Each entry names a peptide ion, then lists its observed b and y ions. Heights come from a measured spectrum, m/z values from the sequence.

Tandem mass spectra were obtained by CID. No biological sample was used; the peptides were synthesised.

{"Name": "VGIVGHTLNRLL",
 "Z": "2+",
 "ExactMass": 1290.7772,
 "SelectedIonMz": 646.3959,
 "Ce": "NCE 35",
 "m_z": [923.542, 580.849, 729.462, 628.414, 511.809, 524.307, 866.521, 515.330, 563.330, 596.862, 568.351, 1022.611, 433.764, 270.181, 462.275, 664.378, 777.462, 401.287, 446.256, 369.250, 891.505, 426.271, 1047.606, 245.186, 1135.695, 1192.716, 1160.690, 365.235, 332.692, 282.169],
 "y": [999, 895, 597, 565, 479, 475, 427, 362, 298, 297, 240, 221, 191, 172, 163, 111, 86, 78, 69, 62, 60, 50, 23, 9, 8, 8, 6, 4, 3, 2],
 "ann": ["y8", "b11++", "y6", "y5", "y9++", "b10++", "y7", "y4", "b6", "y11++", "y10++", "y9", "y7++", "b3", "y8++", "b7", "b8", "y3", "b9++", "b4", "b9", "b5", "b10", "y2", "y10", "y11", "b11", "y6++", "b7++", "b6++"]}

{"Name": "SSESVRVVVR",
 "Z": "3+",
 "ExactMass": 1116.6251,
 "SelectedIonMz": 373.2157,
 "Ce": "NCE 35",
 "m_z": [472.264, 472.288, 472.324, 515.804, 407.767, 364.250, 175.071, 175.119, 314.716, 187.132, 323.661, 274.187, 304.114, 422.730, 391.146, 236.666, 373.196, 373.256, 490.214, 745.384, 646.315, 628.425, 727.494, 844.452],
 "y": [999, 999, 999, 139, 137, 128, 109, 109, 33, 30, 20, 20, 10, 9, 4, 3, 3, 3, 2, 2, 1, 1, 1, 1],
 "ann": ["b9++", "y8++", "y4", "y9++", "y7++", "y6++", "b2", "y1", "y5++", "y3++", "b6++", "y2", "b3", "b8++", "b4", "y4++", "b7++", "y3", "b5", "b7", "b6", "y5", "y6", "b8"]}

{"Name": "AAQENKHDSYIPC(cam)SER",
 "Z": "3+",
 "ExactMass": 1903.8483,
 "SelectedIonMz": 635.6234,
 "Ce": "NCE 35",
 "m_z": [648.277, 629.297, 572.755, 324.642, 447.707, 761.361, 551.224, 491.223, 563.745, 817.865, 1011.456, 1257.586, 381.184, 924.424, 391.194, 390.193, 753.344, 400.183, 881.894, 696.322, 1126.483, 865.876, 677.823, 894.406, 271.140, 506.232, 981.438, 642.321, 1144.502, 276.116, 801.354, 304.162, 917.413, 779.379, 1263.542],
 "y": [999, 505, 167, 120, 113, 94, 76, 67, 63, 60, 54, 53, 40, 38, 35, 30, 26, 22, 21, 18, 16, 15, 14, 14, 12, 12, 11, 10, 10, 10, 8, 6, 6, 4, 3],
 "ann": ["y5", "b11++", "b10++", "y5++", "b8++", "y6", "y4", "b9++", "y9++", "y13++", "y8", "b11", "y6++", "y7", "y3", "b7++", "y12++", "b4", "y14++", "y11++", "y9", "b15++", "b12++", "b8", "b3", "y8++", "b9", "b6", "b10", "y4++", "b14++", "y2", "y15++", "b7", "y10"]}

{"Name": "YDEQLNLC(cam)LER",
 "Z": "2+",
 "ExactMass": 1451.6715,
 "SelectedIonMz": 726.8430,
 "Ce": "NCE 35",
 "m_z": [804.403, 577.276, 917.487, 690.360, 649.283, 876.410, 1045.546, 417.246, 536.199, 763.326, 304.162, 587.798, 1278.567, 408.140, 1149.525, 279.098, 1036.440, 1174.589, 645.311, 1289.615, 523.277, 459.247, 402.705],
 "y": [999, 848, 489, 437, 351, 225, 205, 195, 165, 135, 128, 121, 98, 84, 80, 76, 69, 66, 40, 28, 20, 17, 2],
 "ann": ["y6", "y4", "y7", "y5", "b5", "b7", "y8", "y3", "b4", "b6", "y2", "y9++", "b10", "b3", "b9", "b2", "b8", "y9", "y10++", "y10", "y8++", "y7++", "y6++"]}

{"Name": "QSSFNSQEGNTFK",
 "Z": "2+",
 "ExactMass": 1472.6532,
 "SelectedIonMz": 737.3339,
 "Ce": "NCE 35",
 "m_z": [910.427, 566.293, 695.336, 1024.469, 823.394, 1258.570, 395.229, 1171.538, 294.181, 586.273, 509.272, 629.789, 673.305, 564.241, 1327.555, 908.374, 512.738, 1345.602, 651.273, 1079.439, 779.332, 216.098, 1180.487, 450.198, 303.130, 965.396, 455.717, 412.201, 348.172],
 "y": [999, 772, 703, 683, 423, 330, 223, 172, 146, 130, 114, 89, 83, 72, 65, 52, 51, 44, 40, 37, 30, 29, 28, 27, 22, 21, 5, 3, 2],
 "ann": ["y8", "y5", "y6", "y9", "y7", "y11", "y3", "y10", "y2", "y10++", "y4", "y11++", "y12++", "b5", "b12", "b8", "y9++", "y12", "b6", "b10", "b7", "b2", "b11", "b4", "b3", "b9", "y8++", "y7++", "y6++"]}

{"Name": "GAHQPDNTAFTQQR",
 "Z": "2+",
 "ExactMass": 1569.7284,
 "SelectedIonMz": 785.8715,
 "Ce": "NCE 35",
 "m_z": [1177.560, 721.842, 394.183, 266.125, 965.480, 1305.618, 532.284, 679.352, 750.389, 1039.459, 851.437, 606.263, 1080.507, 892.391, 653.313, 431.236, 1140.507, 1268.565, 720.306, 821.354, 1396.624, 757.361, 303.178, 589.283, 491.236, 698.816, 411.180, 1442.677, 520.233, 426.222, 483.244, 360.657],
 "y": [999, 326, 211, 112, 96, 83, 54, 51, 43, 38, 30, 28, 23, 22, 19, 15, 14, 13, 13, 12, 11, 11, 6, 5, 3, 1, 1, 1, 1, 1, 1, 1],
 "ann": ["y10", "y12++", "b4", "b3", "y8", "y11", "y4", "y5", "y6", "b10", "y7", "b6", "y9", "b9", "y11++", "y3", "b11", "b12", "b7", "b8", "b13", "y13++", "y2", "y10++", "b5", "b13++", "b8++", "y12", "b10++", "y7++", "y8++", "b7++"]}

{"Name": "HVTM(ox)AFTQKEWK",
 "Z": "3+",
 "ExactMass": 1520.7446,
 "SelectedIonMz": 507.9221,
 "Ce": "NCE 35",
 "m_z": [333.192, 595.287, 643.316, 556.255, 237.135, 819.436, 692.850, 688.327, 703.323, 718.388, 590.330, 932.429, 485.218, 410.222, 402.689, 462.235, 338.182, 243.112, 483.756, 530.766, 804.371, 352.165, 966.504, 592.792, 278.631, 519.274, 147.113, 1037.542, 1060.524, 359.698, 295.668, 1189.567, 167.100, 1184.577],
 "y": [999, 867, 529, 350, 266, 256, 224, 159, 134, 108, 106, 106, 102, 101, 96, 64, 57, 50, 45, 42, 41, 40, 35, 26, 24, 21, 17, 15, 12, 9, 7, 3, 3, 1],
 "ann": ["y2", "b10++", "y10++", "b5", "b2", "y6", "y11++", "b11++", "b6", "y5", "y4", "b8", "b4", "y6++", "b7++", "y3", "b3", "b4++", "y7++", "b9++", "b7", "b6++", "y7", "y9++", "b5++", "y8++", "y1", "y8", "b9", "y5++", "y4++", "b10", "y2++", "y9"]}

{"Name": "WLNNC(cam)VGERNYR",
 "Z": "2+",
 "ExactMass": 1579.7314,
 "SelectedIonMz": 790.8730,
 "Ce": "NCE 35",
 "m_z": [608.326, 452.225, 1406.627, 737.369, 641.291, 1129.521, 584.270, 1243.564, 338.182, 697.833, 893.459, 527.248, 528.257, 300.171, 703.817, 414.214, 688.287, 973.420, 1281.575, 1053.489, 447.233, 622.285, 565.264, 1167.532, 844.377, 794.390, 1394.659, 787.356],
 "y": [999, 696, 548, 486, 471, 333, 318, 237, 231, 203, 183, 181, 177, 166, 152, 137, 115, 115, 74, 70, 57, 48, 28, 24, 19, 4, 3, 1],
 "ann": ["y4", "y3", "b11", "y5", "y10++", "b9", "y9++", "b10", "y2", "y11++", "y7", "y8++", "b4", "b2", "b11++", "b3", "b5", "b8", "y10", "y8", "y7++", "b10++", "b9++", "y9", "b7", "y6", "y11", "b6"]}

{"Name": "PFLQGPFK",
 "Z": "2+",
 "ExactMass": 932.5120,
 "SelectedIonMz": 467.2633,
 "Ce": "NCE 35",
 "m_z": [689.398, 245.128, 836.466, 448.255, 576.314, 358.213, 486.271, 787.414, 391.234, 147.113, 543.293, 418.737, 294.181, 640.345, 345.203],
 "y": [999, 364, 312, 250, 185, 106, 84, 54, 30, 17, 16, 14, 13, 7, 1],
 "ann": ["y6", "b2", "y7", "y4", "y5", "b3", "b4", "b7", "y3", "y1", "b5", "y7++", "y2", "b6", "y6++"]}

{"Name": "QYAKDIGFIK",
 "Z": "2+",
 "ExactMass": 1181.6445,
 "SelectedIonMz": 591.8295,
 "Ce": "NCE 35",
 "m_z": [577.371, 891.530, 692.398, 1036.546, 820.493, 464.287, 606.288, 518.777, 527.800, 260.197, 446.269, 923.462, 363.166, 410.750, 292.129, 462.235, 1054.593, 719.372, 407.265, 491.261, 776.394, 303.648, 388.701, 289.189, 360.190],
 "y": [999, 681, 645, 280, 273, 272, 204, 183, 147, 146, 127, 92, 92, 91, 71, 62, 60, 57, 55, 38, 19, 12, 10, 5, 4],
 "ann": ["y5", "y8", "y6", "b9", "y7", "y4", "b5", "b9++", "y9++", "y2", "y8++", "b8", "b3", "y7++", "b2", "b8++", "y9", "b6", "y3", "b4", "b7", "b5++", "b7++", "y5++", "b6++"]}

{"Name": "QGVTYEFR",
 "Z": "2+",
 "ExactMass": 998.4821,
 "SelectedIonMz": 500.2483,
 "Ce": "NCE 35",
 "m_z": [451.230, 614.293, 715.341, 322.187, 285.156, 358.174, 814.409, 175.119, 407.708, 678.309, 386.203, 871.431, 186.087, 436.219, 549.267, 825.378, 307.650],
 "y": [999, 924, 740, 582, 225, 182, 111, 93, 73, 61, 42, 37, 35, 30, 13, 12, 4],
 "ann": ["y3", "y4", "y5", "y2", "b3", "y5++", "y6", "y1", "y6++", "b6", "b4", "y7", "b2", "y7++", "b5", "b7", "y4++"]}